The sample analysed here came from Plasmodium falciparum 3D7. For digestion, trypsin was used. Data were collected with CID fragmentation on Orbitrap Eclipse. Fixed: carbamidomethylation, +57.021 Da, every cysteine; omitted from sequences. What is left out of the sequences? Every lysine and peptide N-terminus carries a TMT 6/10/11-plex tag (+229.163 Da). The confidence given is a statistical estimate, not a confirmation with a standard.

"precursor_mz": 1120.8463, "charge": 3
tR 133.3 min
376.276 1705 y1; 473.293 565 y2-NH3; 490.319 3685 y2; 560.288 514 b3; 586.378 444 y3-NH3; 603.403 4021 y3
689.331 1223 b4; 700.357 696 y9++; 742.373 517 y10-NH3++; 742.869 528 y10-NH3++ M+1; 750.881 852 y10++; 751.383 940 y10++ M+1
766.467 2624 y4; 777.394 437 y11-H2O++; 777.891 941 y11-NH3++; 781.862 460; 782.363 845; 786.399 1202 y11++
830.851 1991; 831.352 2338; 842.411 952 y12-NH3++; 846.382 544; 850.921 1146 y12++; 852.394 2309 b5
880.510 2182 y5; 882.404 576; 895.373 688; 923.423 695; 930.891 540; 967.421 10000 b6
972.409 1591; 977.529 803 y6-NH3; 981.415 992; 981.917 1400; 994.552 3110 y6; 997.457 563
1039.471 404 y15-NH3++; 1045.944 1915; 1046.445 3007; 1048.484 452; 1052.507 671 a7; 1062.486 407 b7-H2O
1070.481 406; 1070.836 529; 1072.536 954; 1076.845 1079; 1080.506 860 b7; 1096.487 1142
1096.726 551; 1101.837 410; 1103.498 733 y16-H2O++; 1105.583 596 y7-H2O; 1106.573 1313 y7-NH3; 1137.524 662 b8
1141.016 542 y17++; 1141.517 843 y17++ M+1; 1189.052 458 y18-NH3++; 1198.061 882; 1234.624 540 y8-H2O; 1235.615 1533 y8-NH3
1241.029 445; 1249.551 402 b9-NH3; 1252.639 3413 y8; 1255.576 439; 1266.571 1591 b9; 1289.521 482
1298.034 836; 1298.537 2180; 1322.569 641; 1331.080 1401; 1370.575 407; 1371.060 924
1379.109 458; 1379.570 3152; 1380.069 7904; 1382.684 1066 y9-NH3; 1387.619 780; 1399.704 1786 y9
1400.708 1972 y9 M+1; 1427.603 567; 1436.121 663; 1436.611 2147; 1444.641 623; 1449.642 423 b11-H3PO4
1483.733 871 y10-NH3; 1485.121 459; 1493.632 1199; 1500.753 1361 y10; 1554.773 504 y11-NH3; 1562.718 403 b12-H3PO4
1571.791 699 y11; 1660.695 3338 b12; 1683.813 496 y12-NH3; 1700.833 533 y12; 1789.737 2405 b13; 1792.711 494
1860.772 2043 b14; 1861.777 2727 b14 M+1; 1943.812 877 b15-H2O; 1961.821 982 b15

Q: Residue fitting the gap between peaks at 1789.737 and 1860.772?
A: gap=71.035; residue=alanine (A); residue mass=71.037

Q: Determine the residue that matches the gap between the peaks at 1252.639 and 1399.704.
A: Gap of 147.065 observed, consistent with residue mass 147.068 for phenylalanine (F).

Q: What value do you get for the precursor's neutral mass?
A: With 1.00728 as the proton mass, (m/z − 1.00728) × 3 = 3359.517 Da.

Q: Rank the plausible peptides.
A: SNEEYDIGES[Phospho]NIEATFEENNYLNK - confident

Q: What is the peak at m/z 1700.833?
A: m/z 1700.833 corresponds to y12, i.e. the last 12 residues (EATFEENNYLNK), charge 1+.

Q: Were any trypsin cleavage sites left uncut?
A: Zero.

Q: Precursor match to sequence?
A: Against the calculated m/z of 1120.8448, the error is +1.4 ppm.